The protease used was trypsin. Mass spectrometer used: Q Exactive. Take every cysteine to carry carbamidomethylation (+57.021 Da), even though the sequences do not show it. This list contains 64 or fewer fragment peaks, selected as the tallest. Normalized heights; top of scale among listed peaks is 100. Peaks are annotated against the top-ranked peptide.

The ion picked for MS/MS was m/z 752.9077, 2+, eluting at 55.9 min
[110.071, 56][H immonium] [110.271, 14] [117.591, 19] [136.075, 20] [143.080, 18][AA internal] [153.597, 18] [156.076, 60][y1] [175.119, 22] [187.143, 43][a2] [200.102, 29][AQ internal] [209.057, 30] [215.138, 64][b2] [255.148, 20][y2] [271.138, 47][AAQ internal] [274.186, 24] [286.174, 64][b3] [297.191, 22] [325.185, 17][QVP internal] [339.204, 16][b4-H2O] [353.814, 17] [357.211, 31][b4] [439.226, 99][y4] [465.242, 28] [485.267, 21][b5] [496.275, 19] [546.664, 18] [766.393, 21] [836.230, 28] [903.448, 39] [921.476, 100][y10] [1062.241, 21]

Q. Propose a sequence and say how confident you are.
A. {"TLAAQVPGGLGTPSVH": "confident, 99%"}

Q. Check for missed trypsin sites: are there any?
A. No, none.

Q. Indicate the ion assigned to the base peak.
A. The signal at m/z 921.476 is annotated y10: the last 10 residues (PGGLGTPSVH), charge 1+.

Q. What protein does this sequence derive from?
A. Isoleucine--tRNA ligase (ileS, A0A0K2G8W7), residues 791 to 806.

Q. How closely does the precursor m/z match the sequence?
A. Error -2.5 ppm vs. calculated m/z 752.9095.